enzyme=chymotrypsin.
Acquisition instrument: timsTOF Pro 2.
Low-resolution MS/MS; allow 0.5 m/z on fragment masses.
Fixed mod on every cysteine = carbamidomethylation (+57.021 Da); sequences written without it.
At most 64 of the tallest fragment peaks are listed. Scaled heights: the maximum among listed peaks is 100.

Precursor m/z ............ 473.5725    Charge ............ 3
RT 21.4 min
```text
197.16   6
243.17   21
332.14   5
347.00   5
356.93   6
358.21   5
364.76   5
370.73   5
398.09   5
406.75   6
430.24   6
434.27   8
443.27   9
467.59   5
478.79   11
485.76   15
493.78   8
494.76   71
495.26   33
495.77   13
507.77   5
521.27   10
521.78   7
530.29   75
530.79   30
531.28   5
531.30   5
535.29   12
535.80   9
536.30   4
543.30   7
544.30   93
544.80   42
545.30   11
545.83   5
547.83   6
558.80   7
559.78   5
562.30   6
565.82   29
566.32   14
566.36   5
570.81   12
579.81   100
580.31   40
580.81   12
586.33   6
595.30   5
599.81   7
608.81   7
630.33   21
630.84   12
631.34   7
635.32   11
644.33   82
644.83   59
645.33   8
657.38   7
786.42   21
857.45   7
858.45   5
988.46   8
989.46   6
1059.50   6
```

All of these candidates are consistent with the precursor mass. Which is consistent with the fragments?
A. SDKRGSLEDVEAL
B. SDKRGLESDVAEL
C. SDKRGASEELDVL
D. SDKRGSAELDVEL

B, sequence SDKRGLESDVAEL.

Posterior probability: 0.99
Explained peaks: 332.14 [y3] | 608.81 [y11++] | 657.38 [b6] | 786.42 [b7] | 988.46 [b9] | 494.76 [b9++] | 579.81 [b11++] | 644.33 [b12++] | 243.17 [y2-H2O] | 857.45 [y8-H2O] | 485.76 [b9-H2O++] | 535.29 [b10-H2O++] | 570.81 [b11-H2O++] | 635.32 [b12-H2O++] | 544.30 [b5 or b10++] | 989.46 [b9 M+1]